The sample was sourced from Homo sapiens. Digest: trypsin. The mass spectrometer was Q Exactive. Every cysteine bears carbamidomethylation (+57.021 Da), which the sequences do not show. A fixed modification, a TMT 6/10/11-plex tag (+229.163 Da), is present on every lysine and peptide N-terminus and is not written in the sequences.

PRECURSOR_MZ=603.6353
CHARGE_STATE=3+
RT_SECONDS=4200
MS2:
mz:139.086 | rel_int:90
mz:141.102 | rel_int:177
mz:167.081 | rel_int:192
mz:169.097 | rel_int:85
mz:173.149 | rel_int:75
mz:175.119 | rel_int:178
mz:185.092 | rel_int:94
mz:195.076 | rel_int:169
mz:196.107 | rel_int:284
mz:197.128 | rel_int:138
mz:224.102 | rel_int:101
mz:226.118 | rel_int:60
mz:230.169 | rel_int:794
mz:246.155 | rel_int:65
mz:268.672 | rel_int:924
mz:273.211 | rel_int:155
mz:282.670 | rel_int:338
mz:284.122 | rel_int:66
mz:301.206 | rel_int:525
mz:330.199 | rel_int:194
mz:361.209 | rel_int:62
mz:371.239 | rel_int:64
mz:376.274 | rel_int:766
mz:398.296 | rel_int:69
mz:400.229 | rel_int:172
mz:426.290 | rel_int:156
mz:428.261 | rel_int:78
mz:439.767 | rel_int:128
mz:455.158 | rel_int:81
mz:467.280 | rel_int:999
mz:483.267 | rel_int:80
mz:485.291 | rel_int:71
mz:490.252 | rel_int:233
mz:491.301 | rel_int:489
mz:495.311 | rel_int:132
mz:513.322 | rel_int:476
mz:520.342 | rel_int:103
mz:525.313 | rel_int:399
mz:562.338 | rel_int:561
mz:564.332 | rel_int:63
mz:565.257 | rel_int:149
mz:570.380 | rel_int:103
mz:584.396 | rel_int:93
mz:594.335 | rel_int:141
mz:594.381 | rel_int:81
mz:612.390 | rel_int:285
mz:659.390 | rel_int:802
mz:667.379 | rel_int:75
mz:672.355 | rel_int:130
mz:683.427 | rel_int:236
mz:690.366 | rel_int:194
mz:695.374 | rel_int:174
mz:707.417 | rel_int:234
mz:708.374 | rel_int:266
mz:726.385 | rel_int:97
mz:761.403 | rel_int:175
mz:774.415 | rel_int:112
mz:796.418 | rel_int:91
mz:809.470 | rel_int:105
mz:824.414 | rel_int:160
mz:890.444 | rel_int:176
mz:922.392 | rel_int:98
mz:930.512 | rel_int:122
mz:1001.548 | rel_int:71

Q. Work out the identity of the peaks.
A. {"376.274": "y(1) +K", "491.301": "y(2) +D", "246.155": "y(2)(2+)", "562.338": "y(3) +A", "659.390": "y(4) +P", "330.199": "y(4)(2+)", "774.415": "y(5) +D", "301.206": "b(1) +A", "565.257": "b(3) +PS(ph)", "922.392": "b(6) +PME", "467.280": "b(3)-H3PO4", "564.332": "b(4)-H3PO4", "695.374": "b(5)-H3PO4", "824.414": "b(6)-H3PO4", "273.211": "a(1)", "284.122": "internal DPA", "230.169": "intact tag"}

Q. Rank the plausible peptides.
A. APS(ph)PMEIDPADK
Match probability: 99%

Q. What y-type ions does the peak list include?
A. y1, y2, y3, y4 and y5.

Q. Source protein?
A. Exophilin-5 (EXPH5, Q8NEV8), residues 391 to 402.